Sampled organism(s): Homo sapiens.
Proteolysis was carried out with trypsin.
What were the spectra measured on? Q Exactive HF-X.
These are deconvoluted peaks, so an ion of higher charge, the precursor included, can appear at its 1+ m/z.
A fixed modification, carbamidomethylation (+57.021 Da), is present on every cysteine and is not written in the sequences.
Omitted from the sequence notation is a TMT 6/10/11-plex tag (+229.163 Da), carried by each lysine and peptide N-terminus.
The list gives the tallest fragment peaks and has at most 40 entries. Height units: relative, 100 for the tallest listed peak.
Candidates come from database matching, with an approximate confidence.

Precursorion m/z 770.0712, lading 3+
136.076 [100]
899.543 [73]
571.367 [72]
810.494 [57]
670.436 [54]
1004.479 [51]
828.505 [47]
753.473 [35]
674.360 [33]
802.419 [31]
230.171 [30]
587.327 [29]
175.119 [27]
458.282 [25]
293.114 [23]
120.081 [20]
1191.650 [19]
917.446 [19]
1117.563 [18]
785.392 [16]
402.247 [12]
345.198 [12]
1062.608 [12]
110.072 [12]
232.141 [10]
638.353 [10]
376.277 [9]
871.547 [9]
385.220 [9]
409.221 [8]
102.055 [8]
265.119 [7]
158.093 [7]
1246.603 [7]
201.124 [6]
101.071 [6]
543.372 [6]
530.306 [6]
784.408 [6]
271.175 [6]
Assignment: DLLVTGAYEISDQSGGAGGLR (confidence 99%)
Mods: only the fixed ones
Theoretical neutral mass: 2307.1909 Da
Precursor mass error: +0.4 ppm
Explained intensity: 93%
Cleavages seen: 16 of 20
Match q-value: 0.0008
From protein: Transmembrane emp24 domain-containing protein 10 (TMED10, P49755)
Observed mass: 2307.192 Da
Stretches of unproven order: T5-G6, G16-A17, G18-L20
Interpreted peaks:
136.076: Imm-Y
899.543: b7
571.367: b3
810.494: b6-18
670.436: b4
1004.479: y11
828.505: b6
753.473: b5-18
674.360: y8
802.419: y9
230.171: whole tag
587.327: y7
175.119: y1
458.282: b2
293.114: internal-YE
1191.650: b9
917.446: y10
1117.563: y12
785.392: y9-17
402.247: y4
345.198: b1
1062.608: b8
871.547: a7
385.220: y4-17
102.055: Imm-E
265.119: internal-YE-28
158.093: y1-17
1246.603: y13
201.124: internal-VT
101.071: Imm-Q
543.372: a3
530.306: y6
784.408: y9-18
271.175: y2-17